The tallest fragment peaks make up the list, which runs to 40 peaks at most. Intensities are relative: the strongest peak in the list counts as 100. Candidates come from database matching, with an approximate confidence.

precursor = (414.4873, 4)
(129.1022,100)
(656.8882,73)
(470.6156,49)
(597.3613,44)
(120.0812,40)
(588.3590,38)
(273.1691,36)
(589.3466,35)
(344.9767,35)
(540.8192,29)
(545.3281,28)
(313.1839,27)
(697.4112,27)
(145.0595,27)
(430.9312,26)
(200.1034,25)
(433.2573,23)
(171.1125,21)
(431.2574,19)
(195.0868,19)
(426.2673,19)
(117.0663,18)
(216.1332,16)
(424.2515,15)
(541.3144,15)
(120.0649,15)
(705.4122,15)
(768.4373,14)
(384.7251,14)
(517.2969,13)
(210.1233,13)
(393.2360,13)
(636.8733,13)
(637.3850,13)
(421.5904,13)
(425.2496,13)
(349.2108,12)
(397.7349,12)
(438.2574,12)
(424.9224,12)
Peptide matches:
1. SGTPPARFPKAPSKLT - very likely
Modified residues: none
Formula: C75H123N21O21
Monoisotopic mass: 1653.9202 Da
Share of listed intensity explained: 42%
From protein: FYN-binding protein 1 (FYB1, O15117)
Protein's organism: Homo sapiens
Observed mass: 1653.920 Da
Stretches of unproven order: S1-G2, P5-A11, P12-L15
Assignments:
(129.1022,100) "unknown"
(656.8882,73) "y12++"
(470.6156,49) "y13+++"
(597.3613,44) "unknown"
(120.0812,40) "imm. F"
(588.3590,38) "unknown"
(273.1691,36) "y5++"
(589.3466,35) "unknown"
(344.9767,35) "unknown"
(540.8192,29) "unknown"
(545.3281,28) "y5+"
(313.1839,27) "int PSK"
(697.4112,27) "int PARFPK"
(145.0595,27) "b2+"
(430.9312,26) "unknown"
(200.1034,25) "unknown"
(433.2573,23) "unknown"
(171.1125,21) "unknown"
(431.2574,19) "y4-NH3+"
(195.0868,19) "unknown"
(426.2673,19) "int PSKL"
(117.0663,18) "a2+"
(216.1332,16) "unknown"
(424.2515,15) "unknown"
(541.3144,15) "unknown"
(120.0649,15) "y1+"
(705.4122,15) "y13++"
(768.4373,14) "b15++"
(384.7251,14) "unknown"
(517.2969,13) "unknown"
(210.1233,13) "unknown"
(393.2360,13) "unknown"
(636.8733,13) "unknown"
(637.3850,13) "unknown"
(421.5904,13) "unknown"
(425.2496,13) "unknown"
(349.2108,12) "unknown"
(397.7349,12) "unknown"
(438.2574,12) "y12+++"
(424.9224,12) "unknown"

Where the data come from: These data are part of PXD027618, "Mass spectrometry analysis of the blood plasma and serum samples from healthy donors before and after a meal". Material from Homo sapiens was analysed. Sample conditions: material: blood serum; clinical group: healthy; extract: endogenous peptides (below 10 kDa ultrafiltrate, C18 desalted). The peptides went into the measurement without being digested by a protease. Instrument for these spectra: Q Exactive HF.